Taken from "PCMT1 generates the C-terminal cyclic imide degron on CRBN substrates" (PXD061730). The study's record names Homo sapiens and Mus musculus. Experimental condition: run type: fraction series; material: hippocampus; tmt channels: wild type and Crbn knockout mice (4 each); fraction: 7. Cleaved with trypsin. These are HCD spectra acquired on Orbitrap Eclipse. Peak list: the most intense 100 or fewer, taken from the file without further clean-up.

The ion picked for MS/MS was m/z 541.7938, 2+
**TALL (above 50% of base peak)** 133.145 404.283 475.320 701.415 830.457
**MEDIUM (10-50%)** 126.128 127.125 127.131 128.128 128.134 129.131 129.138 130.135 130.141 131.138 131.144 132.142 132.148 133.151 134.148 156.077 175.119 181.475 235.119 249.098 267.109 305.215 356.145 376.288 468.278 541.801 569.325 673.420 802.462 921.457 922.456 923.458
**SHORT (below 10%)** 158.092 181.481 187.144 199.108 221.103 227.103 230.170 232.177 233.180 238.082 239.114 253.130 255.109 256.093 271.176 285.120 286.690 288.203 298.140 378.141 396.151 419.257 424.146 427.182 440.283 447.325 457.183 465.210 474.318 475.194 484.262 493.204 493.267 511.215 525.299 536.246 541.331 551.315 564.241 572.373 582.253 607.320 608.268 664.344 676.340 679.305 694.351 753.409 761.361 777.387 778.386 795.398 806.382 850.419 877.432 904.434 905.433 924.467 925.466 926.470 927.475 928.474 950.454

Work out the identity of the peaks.
- 253.130: y2
- 511.215: y4
- 608.268: y5
- 679.305: y6
- 404.283: b1
- 475.320: b2
- 572.373: b3
- 701.415: b4
- 830.457: b5
- 484.262: b6^2+
- 235.119: y2-H2O
- 493.204: y4-H2O
- 376.288: a1
- 447.325: a2
- 673.420: a4
- 802.462: a5
- 199.108: int(PE-CO)
- 227.103: int(PE)
- 239.114: int(EH-CO)
- 249.098: int(EH-H2O)
- 267.109: int(EH)
- 298.140: int(APE)
- 356.145: int(PEE)
- 378.141: int(EEH-H2O)
- 396.151: int(EEH)
- 427.182: int(APEE)
- 305.215: intact tag
- 126.128: tag reporter
- 127.125: tag reporter
- 127.131: tag reporter
- 128.128: tag reporter
- 128.134: tag reporter
- 129.131: tag reporter
- 129.138: tag reporter
- 130.135: tag reporter
- 130.141: tag reporter
- 131.138: tag reporter
- 131.144: tag reporter
- 132.142: tag reporter
- 132.148: tag reporter
- 133.145: tag reporter
- 133.151: tag reporter
- 134.148: tag reporter

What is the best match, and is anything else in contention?
[TMTpro]-VAPEEHP (prob. 99%)